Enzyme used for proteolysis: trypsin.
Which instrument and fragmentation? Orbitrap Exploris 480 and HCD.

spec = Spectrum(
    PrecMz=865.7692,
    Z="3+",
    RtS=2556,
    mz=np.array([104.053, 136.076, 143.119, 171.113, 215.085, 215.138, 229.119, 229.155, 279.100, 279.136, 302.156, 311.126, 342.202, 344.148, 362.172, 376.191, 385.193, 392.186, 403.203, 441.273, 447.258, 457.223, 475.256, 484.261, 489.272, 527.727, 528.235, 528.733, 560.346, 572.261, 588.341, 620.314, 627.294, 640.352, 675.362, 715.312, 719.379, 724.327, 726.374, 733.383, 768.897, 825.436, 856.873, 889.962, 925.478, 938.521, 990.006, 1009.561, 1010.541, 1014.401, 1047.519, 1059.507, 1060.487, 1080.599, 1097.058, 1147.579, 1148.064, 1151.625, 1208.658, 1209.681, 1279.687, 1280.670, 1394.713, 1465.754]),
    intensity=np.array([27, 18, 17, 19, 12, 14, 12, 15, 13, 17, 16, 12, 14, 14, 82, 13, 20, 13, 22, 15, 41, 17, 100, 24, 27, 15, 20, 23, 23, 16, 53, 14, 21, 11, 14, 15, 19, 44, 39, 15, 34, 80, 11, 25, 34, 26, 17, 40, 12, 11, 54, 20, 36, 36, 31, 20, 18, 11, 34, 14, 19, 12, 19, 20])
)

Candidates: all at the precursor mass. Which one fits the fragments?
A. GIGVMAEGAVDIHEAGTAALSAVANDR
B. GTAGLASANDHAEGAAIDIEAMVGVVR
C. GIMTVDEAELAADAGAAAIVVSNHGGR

C fits best. Matched b and y ion counts: 1 for A, 0 for B and 24 for C.

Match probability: 0.99
Fragment ions: 627.29 is y6+; 726.37 is y7+; 825.44 is y8+; 938.52 is y9+; 1009.56 is y10+; 1080.60 is y11+; 1151.63 is y12+; 1208.66 is y13+; 1279.69 is y14+; 640.35 is y14++; 1394.71 is y15+; 1465.75 is y16+; 733.38 is y16++; 768.90 is y17++; 889.96 is y19++; 925.48 is y20++; 990.01 is y21++; 1047.52 is y22++; 1097.06 is y23++; 1147.58 is y24++; 171.11 is b2+; 302.16 is b3+; 403.20 is b4+; 1059.51 is b10+; 385.19 is b4-H2O+; 484.26 is b5-H2O+; 143.12 is a2+; 344.15 is internal VDE; 104.05 is M immonium